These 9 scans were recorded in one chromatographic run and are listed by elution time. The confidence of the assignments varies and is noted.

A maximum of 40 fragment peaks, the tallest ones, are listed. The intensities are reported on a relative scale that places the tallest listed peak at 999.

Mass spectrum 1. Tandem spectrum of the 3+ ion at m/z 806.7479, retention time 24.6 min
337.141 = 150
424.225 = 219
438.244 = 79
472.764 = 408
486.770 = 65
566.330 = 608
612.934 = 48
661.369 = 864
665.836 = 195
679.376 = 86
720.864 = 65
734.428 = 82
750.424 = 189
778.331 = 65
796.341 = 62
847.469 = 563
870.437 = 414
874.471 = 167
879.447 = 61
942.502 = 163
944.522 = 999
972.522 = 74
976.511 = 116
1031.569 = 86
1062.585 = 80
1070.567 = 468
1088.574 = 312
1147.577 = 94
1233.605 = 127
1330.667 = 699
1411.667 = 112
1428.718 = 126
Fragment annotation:
y9: 944.522
b6-H2O: 661.369
y13: 1330.667
y5: 566.330
y8: 847.469
b10-H2O: 1070.567
y17++: 870.437
y9++: 472.764
b10: 1088.574
y13++: 665.836
b9-H2O: 942.502
y12: 1233.605
b6: 679.376
y14-H2O++: 720.864
Proposed peptide: EPQKPVPPSQPS[Formyl]SSPPPSPPPQK, probability 15%; EPQKPVPPSQPSS[Formyl]SPPPSPPPQK, probability 15%; EPQKPVPPSQPSSS[Formyl]PPPSPPPQK, probability 5%
Too few site-determining ions to place the modification firmly.

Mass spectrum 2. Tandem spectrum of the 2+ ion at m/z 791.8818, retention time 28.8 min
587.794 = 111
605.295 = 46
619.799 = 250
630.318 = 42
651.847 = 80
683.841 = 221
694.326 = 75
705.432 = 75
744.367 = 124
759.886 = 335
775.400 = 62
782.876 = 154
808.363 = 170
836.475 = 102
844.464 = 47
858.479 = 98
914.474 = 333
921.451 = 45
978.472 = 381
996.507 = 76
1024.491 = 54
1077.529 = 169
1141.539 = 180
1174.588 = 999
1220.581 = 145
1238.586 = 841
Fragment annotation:
y11-CH4SO: 1174.588
y11: 1238.586
y9: 978.472
prec-CH4SO++: 759.886
y9-CH4SO: 914.474
y11++: 619.799
y12++: 683.841
y7: 808.363
prec-H2O++: 782.876
y11-H2O: 1220.581
y7-CH4SO: 744.367
y11-CH4SO++: 587.794
y12-CH4SO++: 651.847
y6: 694.326
b7: 775.400
b5: 605.295
y8: 921.451
y6-CH4SO: 630.318
Proposed peptide: TDKP[Oxidation]FGINGSM[Oxidation]DLR, probability 25%

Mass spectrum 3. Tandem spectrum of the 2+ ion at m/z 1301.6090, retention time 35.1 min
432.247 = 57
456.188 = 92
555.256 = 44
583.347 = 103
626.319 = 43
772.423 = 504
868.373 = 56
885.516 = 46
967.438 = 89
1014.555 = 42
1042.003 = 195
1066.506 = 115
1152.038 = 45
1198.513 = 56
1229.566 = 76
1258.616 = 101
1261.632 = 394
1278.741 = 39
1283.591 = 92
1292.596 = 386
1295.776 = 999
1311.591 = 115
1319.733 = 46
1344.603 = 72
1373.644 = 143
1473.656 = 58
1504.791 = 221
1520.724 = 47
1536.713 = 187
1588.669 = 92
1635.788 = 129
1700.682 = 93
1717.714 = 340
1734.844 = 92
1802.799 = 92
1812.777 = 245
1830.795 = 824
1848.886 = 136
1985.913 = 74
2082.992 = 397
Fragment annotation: none
Proposed peptide: none found

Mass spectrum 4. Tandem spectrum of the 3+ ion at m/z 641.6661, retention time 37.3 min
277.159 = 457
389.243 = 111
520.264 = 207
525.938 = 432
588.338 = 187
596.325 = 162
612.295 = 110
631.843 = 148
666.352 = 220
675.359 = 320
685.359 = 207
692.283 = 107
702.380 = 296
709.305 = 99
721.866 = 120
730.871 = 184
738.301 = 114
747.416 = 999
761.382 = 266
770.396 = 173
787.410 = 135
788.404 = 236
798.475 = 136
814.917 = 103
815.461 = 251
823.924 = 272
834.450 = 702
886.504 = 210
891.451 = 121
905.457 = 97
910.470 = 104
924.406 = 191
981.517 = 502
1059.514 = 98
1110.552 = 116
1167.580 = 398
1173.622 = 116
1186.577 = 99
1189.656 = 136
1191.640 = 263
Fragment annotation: none
Proposed peptide: none found

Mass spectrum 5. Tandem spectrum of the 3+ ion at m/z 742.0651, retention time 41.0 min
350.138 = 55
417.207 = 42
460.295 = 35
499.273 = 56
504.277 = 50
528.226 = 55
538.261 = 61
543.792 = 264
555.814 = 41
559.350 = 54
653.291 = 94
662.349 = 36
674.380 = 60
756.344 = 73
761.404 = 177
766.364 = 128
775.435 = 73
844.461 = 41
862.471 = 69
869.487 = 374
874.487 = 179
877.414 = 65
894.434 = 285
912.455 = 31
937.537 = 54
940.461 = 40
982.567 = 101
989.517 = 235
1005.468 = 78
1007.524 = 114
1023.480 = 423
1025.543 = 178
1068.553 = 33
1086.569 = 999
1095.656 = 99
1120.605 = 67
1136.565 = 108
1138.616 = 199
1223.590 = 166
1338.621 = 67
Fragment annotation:
y10: 1086.569
y10++: 543.792
y9: 989.517
b9: 1138.616
y8: 874.487
b8: 1025.543
y7: 761.404
b8-H2O: 1007.524
b6: 775.435
b7: 862.471
b9-H2O: 1120.605
y6: 674.380
y5: 559.350
b7-H2O: 844.461
b5: 662.349
y10-H2O: 1068.553
Proposed peptide: KK[Formyl]FETLSYLPDLSDVELAK, probability 50%; K[Formyl]KFETLSYLPDLSDVELAK, probability 20%; [Formyl]-KKFETLSYLPDLSDVELAK, probability 10%; KKFET[Formyl]LSYLPDLSDVELAK, probability 5%
Too few site-determining ions to place the modification firmly.

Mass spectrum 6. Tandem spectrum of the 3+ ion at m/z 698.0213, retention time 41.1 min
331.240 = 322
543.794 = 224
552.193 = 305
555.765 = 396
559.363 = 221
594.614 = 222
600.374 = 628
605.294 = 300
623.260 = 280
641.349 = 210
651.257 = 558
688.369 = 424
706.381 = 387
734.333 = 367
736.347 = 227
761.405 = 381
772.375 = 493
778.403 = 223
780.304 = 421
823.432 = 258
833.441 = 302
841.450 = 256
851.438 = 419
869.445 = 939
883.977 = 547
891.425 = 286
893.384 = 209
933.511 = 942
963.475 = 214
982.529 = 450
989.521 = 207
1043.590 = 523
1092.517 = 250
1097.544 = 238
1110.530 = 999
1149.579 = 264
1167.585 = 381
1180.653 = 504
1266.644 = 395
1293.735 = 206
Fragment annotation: none
Proposed peptide: unassigned

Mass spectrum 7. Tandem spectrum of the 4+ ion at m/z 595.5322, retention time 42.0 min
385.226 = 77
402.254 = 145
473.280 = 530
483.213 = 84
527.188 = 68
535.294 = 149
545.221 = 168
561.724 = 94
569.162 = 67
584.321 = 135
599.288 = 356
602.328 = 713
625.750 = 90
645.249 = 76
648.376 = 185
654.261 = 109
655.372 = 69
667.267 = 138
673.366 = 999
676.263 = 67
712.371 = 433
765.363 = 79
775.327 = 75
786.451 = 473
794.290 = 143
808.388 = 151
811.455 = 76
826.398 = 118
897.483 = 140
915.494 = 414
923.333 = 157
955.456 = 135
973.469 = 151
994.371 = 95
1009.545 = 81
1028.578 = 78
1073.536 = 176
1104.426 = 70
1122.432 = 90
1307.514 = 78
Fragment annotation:
y6: 673.366
y5: 602.328
y4: 473.280
y7: 786.451
y8: 915.494
b5: 545.221
b8: 923.333
y8-H2O: 897.483
y5-H2O: 584.321
b9: 994.371
b10: 1122.432
y9: 1028.578
b10-H2O: 1104.426
Proposed peptide: NSDIDPQEAQQTLEIAEANLR with an aluminium ion in place of three protons (+23.958 Da); the site is not settled, probability 90%
Species: Arabidopsis thaliana

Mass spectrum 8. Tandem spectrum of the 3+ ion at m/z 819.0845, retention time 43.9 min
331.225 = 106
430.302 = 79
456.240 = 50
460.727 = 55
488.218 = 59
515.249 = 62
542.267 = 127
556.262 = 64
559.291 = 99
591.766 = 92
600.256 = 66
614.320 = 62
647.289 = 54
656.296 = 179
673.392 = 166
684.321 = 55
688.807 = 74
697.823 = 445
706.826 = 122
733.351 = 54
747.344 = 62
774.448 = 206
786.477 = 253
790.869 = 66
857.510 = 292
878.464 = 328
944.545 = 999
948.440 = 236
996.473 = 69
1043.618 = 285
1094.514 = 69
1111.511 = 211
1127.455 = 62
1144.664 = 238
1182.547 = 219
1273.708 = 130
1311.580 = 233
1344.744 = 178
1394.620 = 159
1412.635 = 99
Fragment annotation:
y9: 944.545
b12-H2O++: 697.823
y8: 857.510
y10: 1043.618
y7: 786.477
y11: 1144.664
b8: 948.440
b11: 1311.580
b10: 1182.547
b9: 1111.511
b11++: 656.296
y13: 1344.744
y6: 673.392
b12-H2O: 1394.620
y12: 1273.708
b12++: 706.826
b12: 1412.635
b10++: 591.766
y4: 430.302
b14-H2O++: 790.869
b6: 600.256
b9++: 556.262
b13-H2O++: 747.344
b11-H2O++: 647.289
Proposed peptide: SPSQAEK[Carbamidomethyl]YYAETVSALNEVLAK, probability 65%

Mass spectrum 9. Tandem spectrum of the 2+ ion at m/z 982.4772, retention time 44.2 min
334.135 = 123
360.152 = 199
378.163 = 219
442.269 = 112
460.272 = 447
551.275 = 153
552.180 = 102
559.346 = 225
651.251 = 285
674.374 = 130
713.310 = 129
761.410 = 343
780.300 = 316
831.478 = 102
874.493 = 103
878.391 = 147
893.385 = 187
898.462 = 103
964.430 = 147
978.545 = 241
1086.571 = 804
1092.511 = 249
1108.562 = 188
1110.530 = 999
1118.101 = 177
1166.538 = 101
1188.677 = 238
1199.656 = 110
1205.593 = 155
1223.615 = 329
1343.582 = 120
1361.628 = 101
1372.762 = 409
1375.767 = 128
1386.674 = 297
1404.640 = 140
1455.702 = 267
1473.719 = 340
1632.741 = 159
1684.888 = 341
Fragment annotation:
y10: 1110.530
y4: 460.272
y7: 761.410
y13: 1473.719
y11: 1223.615
y12: 1386.674
y13-H2O: 1455.702
y10-H2O: 1092.511
y5: 559.346
b3: 378.163
b3-H2O: 360.152
y11-H2O: 1205.593
y6: 674.374
y4-H2O: 442.269
y8: 874.493
Proposed peptide: FETLSYLPDLSDVELAK + an aluminium ion in place of three protons (+23.958 Da) (site open), probability 90%

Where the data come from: The sample under study is from Arabidopsis thaliana. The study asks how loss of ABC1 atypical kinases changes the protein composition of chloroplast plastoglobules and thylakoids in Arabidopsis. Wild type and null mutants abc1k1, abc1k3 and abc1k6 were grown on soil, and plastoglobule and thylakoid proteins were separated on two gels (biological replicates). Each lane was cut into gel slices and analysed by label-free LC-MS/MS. Conditions of this sample: strain: Col-0; time: 2.5 weeks growth; medium: soil, 16 hour photoperiod. Protein digestion was performed with trypsin. Recorded on Q Exactive.